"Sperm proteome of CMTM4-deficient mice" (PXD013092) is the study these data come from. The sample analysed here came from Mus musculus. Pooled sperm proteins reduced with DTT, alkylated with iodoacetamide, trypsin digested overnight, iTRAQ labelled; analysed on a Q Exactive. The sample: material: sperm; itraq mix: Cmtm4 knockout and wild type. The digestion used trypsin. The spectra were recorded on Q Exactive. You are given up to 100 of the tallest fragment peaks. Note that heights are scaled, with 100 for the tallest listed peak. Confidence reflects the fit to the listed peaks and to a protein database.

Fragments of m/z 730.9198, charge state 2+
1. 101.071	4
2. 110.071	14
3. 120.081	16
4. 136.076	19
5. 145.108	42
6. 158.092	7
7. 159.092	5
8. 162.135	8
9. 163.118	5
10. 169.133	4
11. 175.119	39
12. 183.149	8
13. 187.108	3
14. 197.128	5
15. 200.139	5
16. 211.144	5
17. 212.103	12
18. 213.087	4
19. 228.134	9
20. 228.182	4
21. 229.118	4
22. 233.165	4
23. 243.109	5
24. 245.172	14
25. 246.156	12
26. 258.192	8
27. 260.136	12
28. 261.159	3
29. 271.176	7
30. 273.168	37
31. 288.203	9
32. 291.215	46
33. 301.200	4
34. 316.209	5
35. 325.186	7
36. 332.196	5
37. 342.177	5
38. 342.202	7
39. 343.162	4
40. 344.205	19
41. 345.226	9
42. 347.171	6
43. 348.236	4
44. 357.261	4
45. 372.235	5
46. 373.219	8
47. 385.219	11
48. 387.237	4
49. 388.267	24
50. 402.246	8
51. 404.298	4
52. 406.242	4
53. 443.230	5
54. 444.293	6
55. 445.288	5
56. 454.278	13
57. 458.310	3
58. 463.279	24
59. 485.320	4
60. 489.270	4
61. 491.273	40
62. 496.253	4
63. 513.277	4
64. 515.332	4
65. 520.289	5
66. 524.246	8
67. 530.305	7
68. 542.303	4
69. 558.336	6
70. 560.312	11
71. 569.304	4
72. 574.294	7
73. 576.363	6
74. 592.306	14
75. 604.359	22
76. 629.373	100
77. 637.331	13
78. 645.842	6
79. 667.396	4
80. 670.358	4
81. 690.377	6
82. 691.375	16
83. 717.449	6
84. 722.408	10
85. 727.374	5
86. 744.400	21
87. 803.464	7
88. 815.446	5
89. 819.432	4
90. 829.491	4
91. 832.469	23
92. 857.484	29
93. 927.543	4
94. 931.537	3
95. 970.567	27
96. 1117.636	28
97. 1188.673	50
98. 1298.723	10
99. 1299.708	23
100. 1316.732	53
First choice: [iTRAQ4plex]-QAFLLDVQNIR
Match confidence: near certain
Molecular formula: C63[13C]3H109N18[15N]O18
Theoretical neutral mass: 1459.8269 Da
Backbone bonds with an ion: 10 of 10
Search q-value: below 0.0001
Source protein: Prominin-1 (Prom1, O54990)
Organism: Mus musculus
Neutral mass: 1459.825 Da
Stretches of unproven order: none
Assigned peaks: 101.071 imm. Q, 120.081 imm. F, 145.108 tag ion, 158.092 y1-NH3+, 175.119 y1+, 200.139 int. VQ-CO, 228.134 int. VQ, 229.118 int. LD, 233.165 int. FL-CO, 243.109 int. QN, 245.172 a1+, 261.159 int. FL, 271.176 y2-NH3+, 273.168 b1+, 288.203 y2+, 316.209 a2+, 332.196 int. AFL, 342.177 int. VQN, 342.202 int. LLD, 343.162 int. DVQ, 344.205 b2+, 385.219 y3-NH3+, 402.246 y3+, 463.279 a3+, 489.270 int. FLLD, 491.273 b3+, 513.277 y4-NH3+, 530.305 y4+, 576.363 a4+, 604.359 b4+, 629.373 y5+, 722.408 precursor-NH3++, 727.374 y6-NH3+, 744.400 y6+, 815.446 b6-NH3+, 832.469 b6+, 857.484 y7+, 931.537 b7+, 970.567 y8+, 1117.636 y9+, 1188.673 y10+